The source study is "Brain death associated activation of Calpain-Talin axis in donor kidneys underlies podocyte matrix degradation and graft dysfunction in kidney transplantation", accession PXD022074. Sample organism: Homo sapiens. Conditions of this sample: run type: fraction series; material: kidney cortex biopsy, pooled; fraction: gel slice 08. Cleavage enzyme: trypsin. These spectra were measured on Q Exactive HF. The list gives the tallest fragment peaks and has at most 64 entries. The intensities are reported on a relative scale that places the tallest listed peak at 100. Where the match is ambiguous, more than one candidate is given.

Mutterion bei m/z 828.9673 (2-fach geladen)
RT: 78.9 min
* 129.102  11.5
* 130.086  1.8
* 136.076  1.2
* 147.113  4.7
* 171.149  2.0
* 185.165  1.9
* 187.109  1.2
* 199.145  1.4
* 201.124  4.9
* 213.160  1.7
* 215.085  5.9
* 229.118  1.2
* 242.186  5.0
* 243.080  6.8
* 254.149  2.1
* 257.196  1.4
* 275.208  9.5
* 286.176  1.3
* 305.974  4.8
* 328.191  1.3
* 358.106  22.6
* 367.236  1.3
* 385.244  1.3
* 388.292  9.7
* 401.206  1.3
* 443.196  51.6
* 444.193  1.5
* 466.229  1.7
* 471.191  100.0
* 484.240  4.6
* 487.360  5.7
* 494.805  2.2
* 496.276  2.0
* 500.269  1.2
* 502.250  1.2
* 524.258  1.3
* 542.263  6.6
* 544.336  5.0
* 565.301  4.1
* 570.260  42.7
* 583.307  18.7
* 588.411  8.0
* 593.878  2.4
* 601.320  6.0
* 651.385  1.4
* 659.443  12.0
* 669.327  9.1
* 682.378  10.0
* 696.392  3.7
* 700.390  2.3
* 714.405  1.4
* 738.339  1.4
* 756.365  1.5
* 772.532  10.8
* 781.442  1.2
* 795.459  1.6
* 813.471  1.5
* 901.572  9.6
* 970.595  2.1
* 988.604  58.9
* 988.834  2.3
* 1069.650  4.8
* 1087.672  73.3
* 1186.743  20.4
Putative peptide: C(+39.99)VDLVVSELATVIKK, probability 75%
Neutral mass: 1655.920 Da
Assigned peaks:
y1+: 147.11
y2+: 275.21
y3+: 388.29
y4+: 487.36
y5+: 588.41
y6+: 659.44
y7+: 772.53
y8+: 901.57
y9+: 988.60
y9++: 494.81
y10+: 1087.67
y10++: 544.34
y11+: 1186.74
y11++: 593.88
b2+: 243.08
b3+: 358.11
b4+: 471.19
b5+: 570.26
b6+: 669.33
b7+: 756.37
y1-H2O+: 129.10
y1-NH3+: 130.09
y2-H2O+: 257.20
y9-H2O+: 970.60
a2+: 215.09
a4+: 443.20
a5+: 542.26
internal-VV-CO: 171.15
internal-LV-CO: 185.17
internal-VS: 187.11
internal-VV: 199.15
internal-TV: 201.12
internal-LV: 213.16
internal-DL: 229.12
internal-IK: 242.19
internal-VVS: 286.18
internal-LATV: 385.24
internal-SELA: 401.21